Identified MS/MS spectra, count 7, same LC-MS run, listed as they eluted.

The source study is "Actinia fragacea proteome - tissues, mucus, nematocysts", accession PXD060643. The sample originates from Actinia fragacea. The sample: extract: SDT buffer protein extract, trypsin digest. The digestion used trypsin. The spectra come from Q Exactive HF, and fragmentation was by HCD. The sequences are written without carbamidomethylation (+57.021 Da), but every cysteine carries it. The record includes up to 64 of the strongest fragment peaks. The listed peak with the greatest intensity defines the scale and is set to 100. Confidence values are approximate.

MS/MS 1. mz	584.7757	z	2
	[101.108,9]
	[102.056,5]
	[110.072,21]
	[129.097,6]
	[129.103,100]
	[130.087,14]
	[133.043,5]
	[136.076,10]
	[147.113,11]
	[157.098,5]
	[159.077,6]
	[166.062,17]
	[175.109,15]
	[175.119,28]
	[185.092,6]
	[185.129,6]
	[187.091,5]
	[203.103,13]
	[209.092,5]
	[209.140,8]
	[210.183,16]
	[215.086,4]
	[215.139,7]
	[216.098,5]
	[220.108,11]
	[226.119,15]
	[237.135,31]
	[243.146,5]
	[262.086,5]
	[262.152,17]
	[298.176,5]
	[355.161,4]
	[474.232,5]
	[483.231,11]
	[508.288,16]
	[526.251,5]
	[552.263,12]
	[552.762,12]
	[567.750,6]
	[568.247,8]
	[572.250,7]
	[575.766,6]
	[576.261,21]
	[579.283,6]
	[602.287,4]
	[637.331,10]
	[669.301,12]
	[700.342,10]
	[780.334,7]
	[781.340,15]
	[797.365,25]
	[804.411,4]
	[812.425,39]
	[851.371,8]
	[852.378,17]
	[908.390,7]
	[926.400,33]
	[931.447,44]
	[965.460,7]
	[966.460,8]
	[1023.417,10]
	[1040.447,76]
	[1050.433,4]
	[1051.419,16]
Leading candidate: KNECEGYIR
Probability correct: 99%
Share of listed intensity explained: 33%
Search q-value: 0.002
Protein: Major antigen-like (LOC116302482, A0A6P8ILJ0)
Annotated peaks: y8 at 1040.447, y7 at 926.400, y1 at 175.119, y6 at 797.365, prec-NH3(2+) at 576.261, y4 at 508.288, b2-NH3 at 226.119, y5 at 637.331, y8-NH3 at 1023.417, Y immonium at 136.076, a1 at 101.108, y6-NH3 at 780.334, y7-H2O at 908.390, prec-H2O(2+) at 575.766, b2 at 243.146, C(cam) immonium at 133.043, E immonium at 102.056, b3-NH3 at 355.161

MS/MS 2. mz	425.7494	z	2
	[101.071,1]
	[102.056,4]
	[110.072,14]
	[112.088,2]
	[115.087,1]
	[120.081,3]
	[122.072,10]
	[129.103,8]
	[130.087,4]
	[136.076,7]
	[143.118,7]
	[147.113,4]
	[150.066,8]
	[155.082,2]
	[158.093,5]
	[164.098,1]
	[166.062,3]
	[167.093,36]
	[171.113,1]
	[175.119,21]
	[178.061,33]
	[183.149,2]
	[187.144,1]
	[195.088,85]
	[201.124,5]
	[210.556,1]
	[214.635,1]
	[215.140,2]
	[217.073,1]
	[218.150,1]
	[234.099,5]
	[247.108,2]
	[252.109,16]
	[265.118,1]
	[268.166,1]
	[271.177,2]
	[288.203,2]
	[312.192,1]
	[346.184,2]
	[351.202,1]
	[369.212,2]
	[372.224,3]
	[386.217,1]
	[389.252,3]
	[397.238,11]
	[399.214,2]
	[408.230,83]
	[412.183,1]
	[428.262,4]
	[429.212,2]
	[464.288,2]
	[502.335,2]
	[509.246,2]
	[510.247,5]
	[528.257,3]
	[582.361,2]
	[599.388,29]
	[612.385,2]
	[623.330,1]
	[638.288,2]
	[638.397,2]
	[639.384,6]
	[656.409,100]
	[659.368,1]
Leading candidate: GHGPLTLR
Probability correct: 99%
Share of listed intensity explained: 61%
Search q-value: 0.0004
Protein: Lethal(2) giant larvae protein homolog 1-like isoform X1 (LOC116296285, A0A6P8I5D4)
Annotated peaks: y6 at 656.409, b2 at 195.088, a2 at 167.093, y5 at 599.388, y1 at 175.119, b3 at 252.109, H immonium at 110.072, y7(2+) at 397.238, y6-NH3 at 639.384, y1-NH3 at 158.093, b3-H2O at 234.099, y3 at 389.252, y3-NH3 at 372.224, y2 at 288.203, y4 at 502.335, int(GP) at 155.082, y6-H2O at 638.397, y2-NH3 at 271.177, int(LT) at 215.140, R-NH3 immonium at 112.088, int(GPLT) at 369.212, y5-NH3 at 582.361, int(LT-CO) at 187.144, int(PLT) at 312.192, int(GPL) at 268.166

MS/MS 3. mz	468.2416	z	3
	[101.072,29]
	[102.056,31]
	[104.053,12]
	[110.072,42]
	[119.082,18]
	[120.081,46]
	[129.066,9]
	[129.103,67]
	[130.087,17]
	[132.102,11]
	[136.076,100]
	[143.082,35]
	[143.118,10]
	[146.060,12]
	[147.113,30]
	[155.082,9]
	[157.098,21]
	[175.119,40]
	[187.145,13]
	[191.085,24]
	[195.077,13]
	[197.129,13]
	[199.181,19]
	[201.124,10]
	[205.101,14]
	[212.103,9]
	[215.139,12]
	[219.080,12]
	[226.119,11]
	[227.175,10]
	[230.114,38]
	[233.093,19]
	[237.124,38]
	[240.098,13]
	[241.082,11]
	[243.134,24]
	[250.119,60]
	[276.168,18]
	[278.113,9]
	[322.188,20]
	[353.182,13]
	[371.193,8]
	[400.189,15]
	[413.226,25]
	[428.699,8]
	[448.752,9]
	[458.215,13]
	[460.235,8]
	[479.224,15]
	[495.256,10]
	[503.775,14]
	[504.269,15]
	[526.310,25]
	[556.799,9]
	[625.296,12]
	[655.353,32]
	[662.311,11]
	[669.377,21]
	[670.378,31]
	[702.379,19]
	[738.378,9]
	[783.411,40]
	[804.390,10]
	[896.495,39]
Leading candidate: NYTQLQELHTR
Probability correct: 99%
Share of listed intensity explained: 40%
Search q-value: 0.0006
Protein: Glutathione peroxidase (LOC116303299, A0A6P8IP98)
Annotated peaks: Y immonium at 136.076, a2 at 250.119, H immonium at 110.072, y6 at 783.411, y1 at 175.119, y7 at 896.495, y5 at 655.353, E immonium at 102.056, Q immonium at 101.072, y3 at 413.226, y4 at 526.310, y2 at 276.168, y8-NH3(2+) at 504.269, y8-H2O(2+) at 503.775, int(LQE-H2O) at 353.182, y7(2+) at 448.752, b2 at 278.113, int(LQE) at 371.193

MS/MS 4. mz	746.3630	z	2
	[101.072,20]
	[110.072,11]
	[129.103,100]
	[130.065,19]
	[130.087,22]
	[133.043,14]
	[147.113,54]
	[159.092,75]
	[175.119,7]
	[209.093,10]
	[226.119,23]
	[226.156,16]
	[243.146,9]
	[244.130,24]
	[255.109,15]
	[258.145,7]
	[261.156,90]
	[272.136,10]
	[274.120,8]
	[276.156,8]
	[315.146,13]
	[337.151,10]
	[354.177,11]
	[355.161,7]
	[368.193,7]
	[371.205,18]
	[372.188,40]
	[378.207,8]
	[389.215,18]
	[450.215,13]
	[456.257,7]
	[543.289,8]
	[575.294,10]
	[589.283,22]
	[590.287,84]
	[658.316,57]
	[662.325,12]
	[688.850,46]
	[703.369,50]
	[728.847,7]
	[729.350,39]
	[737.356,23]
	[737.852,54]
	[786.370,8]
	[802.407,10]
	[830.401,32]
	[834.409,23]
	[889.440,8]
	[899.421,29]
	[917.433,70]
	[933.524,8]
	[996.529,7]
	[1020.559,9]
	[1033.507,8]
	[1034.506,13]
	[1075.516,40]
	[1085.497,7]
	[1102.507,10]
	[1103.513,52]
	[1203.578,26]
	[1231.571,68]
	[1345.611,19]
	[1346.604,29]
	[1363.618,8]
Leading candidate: DRLASDATSWQNK
Probability correct: 99%
Share of listed intensity explained: 76%
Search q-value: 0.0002
Protein: Major antigen-like (LOC116302485, A0A6P8ILG1)
Annotated peaks: y1-H2O at 129.103, y2 at 261.156, W immonium at 159.092, b9 at 917.433, b11 at 1231.571, b6 at 658.316, prec-NH3(2+) at 737.852, y1 at 147.113, b10 at 1103.513, y12(2+) at 688.850, y3-NH3 at 372.188, a10 at 1075.516, b7 at 729.350, b8 at 830.401, b9-H2O at 899.421, b12 isotope at 1346.604, a11 at 1203.578, y2-NH3 at 244.130, prec-H2O(2+) at 737.356, y7 at 834.409, y1-NH3 at 130.087, Q immonium at 101.072, b12 at 1345.611, y3-H2O at 371.205, y3 at 389.215, b2-NH3 at 255.109, b9-H2O(2+) at 450.215, int(WQ) at 315.146, y5 at 662.325, y4 at 575.294, a8 at 802.407, b2 at 272.136, y2-H2O at 243.146, a9 at 889.440, int(SW) at 274.120, b5 at 543.289, b4 at 456.257, b3-NH3 at 368.193, b10-H2O at 1085.497

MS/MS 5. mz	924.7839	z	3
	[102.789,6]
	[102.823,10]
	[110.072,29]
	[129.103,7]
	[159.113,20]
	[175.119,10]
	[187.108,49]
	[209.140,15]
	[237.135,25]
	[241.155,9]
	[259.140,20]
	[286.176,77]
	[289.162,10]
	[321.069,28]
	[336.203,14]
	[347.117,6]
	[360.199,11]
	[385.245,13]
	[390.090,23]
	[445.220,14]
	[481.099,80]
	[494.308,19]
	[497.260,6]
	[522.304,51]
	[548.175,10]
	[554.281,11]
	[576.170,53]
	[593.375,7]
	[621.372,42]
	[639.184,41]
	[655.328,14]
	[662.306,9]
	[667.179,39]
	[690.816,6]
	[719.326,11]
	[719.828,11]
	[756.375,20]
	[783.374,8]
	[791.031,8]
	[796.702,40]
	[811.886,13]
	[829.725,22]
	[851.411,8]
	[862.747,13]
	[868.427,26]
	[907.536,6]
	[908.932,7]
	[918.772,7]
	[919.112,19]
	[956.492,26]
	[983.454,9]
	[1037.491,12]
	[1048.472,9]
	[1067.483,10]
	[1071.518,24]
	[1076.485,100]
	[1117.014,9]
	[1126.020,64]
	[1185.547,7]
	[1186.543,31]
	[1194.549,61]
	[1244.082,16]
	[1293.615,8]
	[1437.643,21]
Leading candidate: SVVVHVGEDDLGKGGHDDSLTTGHAGGR
Probability correct: 99%
Share of listed intensity explained: 71%
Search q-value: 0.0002
Protein: Superoxide dismutase [Cu-Zn] (LOC116305326, A0A6P8IYQ1)
Annotated peaks: y22(2+) at 1076.485, b3 at 286.176, y23(2+) at 1126.020, y24(2+) at 1194.549, b5 at 522.304, b2 at 187.108, b6 at 621.372, y12 at 1186.543, H immonium at 110.072, y18(2+) at 868.427, y10 at 956.492, int(VH) at 237.135, y11 at 1071.518, y25(3+) at 829.725, y15 at 1437.643, a2 at 159.113, y8 at 756.375, prec-NH3(3+) at 919.112, a5 at 494.308, y25(2+) at 1244.082, int(VH-CO) at 209.140, int(VVH) at 336.203, y7 at 655.328, y26(3+) at 862.747, y17(2+) at 811.886, b4 at 385.245, b10 at 1037.491, y4 at 360.199, y6 at 554.281, y15(2+) isotope at 719.828, y15(2+) at 719.326, y1 at 175.119, y22-H2O(2+) at 1067.483, y3 at 289.162, y23-H2O(2+) at 1117.014, y20(2+) at 983.454, y13(2+) at 662.306, y16(2+) at 783.374, b17(2+) at 851.411, y26(2+) at 1293.615, prec-H2O(3+) at 918.772, a6 at 593.375, y24-H2O(2+) at 1185.547, b18(2+) at 908.932, y5 at 497.260, y14(2+) at 690.816

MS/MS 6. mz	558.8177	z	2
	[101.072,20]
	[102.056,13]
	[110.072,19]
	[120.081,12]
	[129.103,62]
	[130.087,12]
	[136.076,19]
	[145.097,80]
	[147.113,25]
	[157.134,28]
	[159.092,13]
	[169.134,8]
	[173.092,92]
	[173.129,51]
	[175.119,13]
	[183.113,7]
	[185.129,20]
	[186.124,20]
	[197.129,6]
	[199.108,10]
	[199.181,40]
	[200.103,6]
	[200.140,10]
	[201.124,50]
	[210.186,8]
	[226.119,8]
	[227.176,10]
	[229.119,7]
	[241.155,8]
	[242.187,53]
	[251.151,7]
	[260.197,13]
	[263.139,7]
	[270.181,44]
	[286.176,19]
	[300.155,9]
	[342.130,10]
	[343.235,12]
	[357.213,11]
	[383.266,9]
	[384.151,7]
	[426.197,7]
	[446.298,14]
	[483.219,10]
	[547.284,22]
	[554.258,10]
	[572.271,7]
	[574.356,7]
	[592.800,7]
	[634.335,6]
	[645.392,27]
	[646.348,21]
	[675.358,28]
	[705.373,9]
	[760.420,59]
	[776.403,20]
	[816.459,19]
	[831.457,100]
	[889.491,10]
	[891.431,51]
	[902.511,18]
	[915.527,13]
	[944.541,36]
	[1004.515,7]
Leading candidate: TAIADAQSVIK
Probability correct: 99%
Share of listed intensity explained: 46%
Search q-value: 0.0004
Protein: Uncharacterized protein LOC116305247 (LOC116305247, A0A6P8IUJ8)
Annotated peaks: y8 at 831.457, b2 at 173.092, a2 at 145.097, y1-H2O at 129.103, y7 at 760.420, y2-H2O at 242.187, y9 at 944.541, y6 at 645.392, y1 at 147.113, Q immonium at 101.072, b3 at 286.176, y4 at 446.298, y2 at 260.197, y1-NH3 at 130.087, b4 at 357.213, int(IAD) at 300.155, y5 at 574.356
Likely interfering peptide: IIDTPQFQR (2+), giving y1 at 175.119, b2 at 227.176, y5 at 675.358, y6 at 776.403, y7 at 891.431, y8 at 1004.515

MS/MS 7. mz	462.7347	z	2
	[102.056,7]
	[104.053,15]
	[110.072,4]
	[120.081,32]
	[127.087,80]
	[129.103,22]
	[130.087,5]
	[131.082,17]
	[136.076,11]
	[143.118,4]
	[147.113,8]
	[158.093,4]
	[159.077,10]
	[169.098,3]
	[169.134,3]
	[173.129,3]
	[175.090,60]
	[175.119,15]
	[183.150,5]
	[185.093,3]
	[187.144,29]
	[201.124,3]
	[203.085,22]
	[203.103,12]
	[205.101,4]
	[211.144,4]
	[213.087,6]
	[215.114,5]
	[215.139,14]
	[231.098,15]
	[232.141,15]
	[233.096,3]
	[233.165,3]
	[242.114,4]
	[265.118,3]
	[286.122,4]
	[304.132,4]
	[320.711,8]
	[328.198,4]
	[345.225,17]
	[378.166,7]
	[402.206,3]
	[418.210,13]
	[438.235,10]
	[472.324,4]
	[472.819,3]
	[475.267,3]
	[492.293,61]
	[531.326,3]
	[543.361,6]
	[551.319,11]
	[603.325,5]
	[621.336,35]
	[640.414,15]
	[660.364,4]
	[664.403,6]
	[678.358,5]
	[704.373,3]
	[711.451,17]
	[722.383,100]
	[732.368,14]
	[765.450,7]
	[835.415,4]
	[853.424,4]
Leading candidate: AMTEFLGR
Probability correct: 99%
Share of listed intensity explained: 57%
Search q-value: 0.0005
Protein: Uncharacterized protein LOC116302554 (LOC116302554, A0A6P8IME2)
Annotated peaks: y6 at 722.383, y4 at 492.293, a2 at 175.090, y5 at 621.336, F immonium at 120.081, b2 at 203.085, y3 at 345.225, y1 at 175.119, y2 at 232.141, M immonium at 104.053, int(TE) at 231.098, y7-H2O(2+) at 418.210, int(TE-CO) at 203.103, E immonium at 102.056, int(TEF) at 378.166, int(TE-H2O) at 213.087, y5-H2O at 603.325, y2-NH3 at 215.114, y3-NH3 at 328.198, b3-H2O at 286.122, y1-NH3 at 158.093, y7 at 853.424, b3 at 304.132, int(MT-CO) at 205.101, y7-H2O at 835.415, y6-H2O at 704.373, int(MT) at 233.096, y4-NH3 at 475.267